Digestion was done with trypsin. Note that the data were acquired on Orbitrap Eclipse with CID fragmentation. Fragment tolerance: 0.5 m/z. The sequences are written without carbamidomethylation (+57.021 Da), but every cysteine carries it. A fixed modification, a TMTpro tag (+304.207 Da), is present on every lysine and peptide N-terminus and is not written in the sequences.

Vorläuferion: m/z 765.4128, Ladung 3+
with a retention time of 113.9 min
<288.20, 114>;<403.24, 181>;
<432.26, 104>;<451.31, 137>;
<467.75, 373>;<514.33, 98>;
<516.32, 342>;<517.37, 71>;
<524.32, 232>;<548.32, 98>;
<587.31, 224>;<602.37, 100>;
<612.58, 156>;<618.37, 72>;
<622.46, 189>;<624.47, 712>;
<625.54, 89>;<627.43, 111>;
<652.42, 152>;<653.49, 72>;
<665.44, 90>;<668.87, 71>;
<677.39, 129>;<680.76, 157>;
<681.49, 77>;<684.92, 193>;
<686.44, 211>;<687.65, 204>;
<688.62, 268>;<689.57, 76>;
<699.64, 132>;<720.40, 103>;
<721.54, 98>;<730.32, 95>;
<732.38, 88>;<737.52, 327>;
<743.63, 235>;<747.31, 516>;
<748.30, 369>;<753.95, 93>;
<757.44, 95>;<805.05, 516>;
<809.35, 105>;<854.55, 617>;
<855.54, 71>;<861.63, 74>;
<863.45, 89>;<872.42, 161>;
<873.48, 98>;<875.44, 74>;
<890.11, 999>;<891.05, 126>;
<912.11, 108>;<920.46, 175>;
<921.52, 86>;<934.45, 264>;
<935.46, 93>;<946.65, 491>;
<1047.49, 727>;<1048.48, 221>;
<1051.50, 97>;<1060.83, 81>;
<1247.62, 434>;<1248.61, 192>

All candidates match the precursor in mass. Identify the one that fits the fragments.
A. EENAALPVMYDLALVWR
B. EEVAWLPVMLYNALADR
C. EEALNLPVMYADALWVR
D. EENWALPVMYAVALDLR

D, peptide EENWALPVMYAVALDLR. Matched b and y ions: 6 for A, 2 for B, 3 for C and 16 for D.

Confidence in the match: 99%
Assigned peaks:
- y(2), 288.20
- y(3), 403.24
- y(4), 516.32
- y(5), 587.31
- y(6), 686.44
- y(7), 757.44
- y(8), 920.46
- y(9), 1051.50
- y(11), 1247.62
- y(11)++, 624.47
- y(12)++, 680.76
- y(14)++, 809.35
- b(3), 677.39
- b(4), 863.45
- b(5), 934.45
- b(5)++, 467.75
- b(6), 1047.49
- b(8)++, 622.46
- b(11)++, 805.05
- b(12)++, 854.55
- b(13)++, 890.11
- b(14)++, 946.65
- b(16)++, 1060.83
- y(8) isotope, 921.52
- b(5) isotope, 935.46
- b(6) isotope, 1048.48
- y(11) isotope, 1248.61